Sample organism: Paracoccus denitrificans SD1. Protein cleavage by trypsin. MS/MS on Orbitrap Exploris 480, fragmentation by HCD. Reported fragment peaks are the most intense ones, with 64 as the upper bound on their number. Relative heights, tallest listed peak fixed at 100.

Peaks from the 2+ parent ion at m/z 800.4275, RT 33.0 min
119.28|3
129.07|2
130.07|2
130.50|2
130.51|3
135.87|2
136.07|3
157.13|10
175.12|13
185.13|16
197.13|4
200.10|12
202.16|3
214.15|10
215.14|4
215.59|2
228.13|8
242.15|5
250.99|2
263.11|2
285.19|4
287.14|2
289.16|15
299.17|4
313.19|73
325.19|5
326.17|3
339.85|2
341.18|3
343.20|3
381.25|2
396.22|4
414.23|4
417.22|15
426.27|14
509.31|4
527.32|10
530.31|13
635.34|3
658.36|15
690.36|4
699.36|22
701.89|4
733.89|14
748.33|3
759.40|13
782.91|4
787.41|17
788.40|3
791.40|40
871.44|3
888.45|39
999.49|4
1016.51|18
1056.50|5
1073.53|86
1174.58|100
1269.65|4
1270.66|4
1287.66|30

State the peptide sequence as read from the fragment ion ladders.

The precursor is at m/z 800.4275, its charge is 2+, and its neutral mass is 1598.840 Da.

Here is the y series, read from the C-terminus and starting from water plus a proton (19.018):
y1 175.12: +156.10 = R
y2 289.16: +114.04 = N
y3 417.22: +128.06 = Q
y4 530.31: +113.09 = L/I
y5 658.36: +128.05 = Q
y6 787.41: +129.05 = E
y7 888.45: +101.04 = T
y8 1016.51: +128.06 = Q
y9 1073.53: +57.02 = G
y10 1174.58: +101.05 = T
y11 1287.66: +113.08 = L/I
Intact peptide (MH+) less the final y ion: 312.19 = possibly R + R

Beginning at a proton (1.007), read the b ions from the N-terminus:
b2 185.13: +184.12 = a gap consistent with A + L/I
b3 313.19: +128.06 = Q
b4 426.27: +113.08 = L/I
b5 527.32: +101.05 = T

What the steps support is [gap 184.12]QLTGQTEQLQNR; they leave the rest open. Each L may be isoleucine.

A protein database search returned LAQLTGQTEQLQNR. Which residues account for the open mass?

184.12 Da is LA, whose residues add up to 184.121.
The peptide's calculated mass is 1598.838 Da.

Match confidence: 99%
Labelled peaks: 157.13 a2, 175.12 y1, 185.13 b2, 197.13 LT-H2O internal, 200.10 AQ internal, 214.15 QL-CO internal, 215.14 LT internal, 242.15 QL internal, 285.19 a3, 287.14 TGQ internal, 289.16 y2, 313.19 b3, 325.19 QLT-H2O internal, 343.20 QLT internal, 414.23 AQLT internal, 417.22 y3, 426.27 b4, 509.31 b5-H2O, 527.32 b5, 530.31 y4, 658.36 y5, 699.36 y12-H2O²⁺, 787.41 y6, 888.45 y7, 999.49 y8-NH3, 1016.51 y8, 1056.50 y9-NH3, 1073.53 y9, 1174.58 y10, 1269.65 y11-H2O, 1270.66 y11-H2O iso1, 1287.66 y11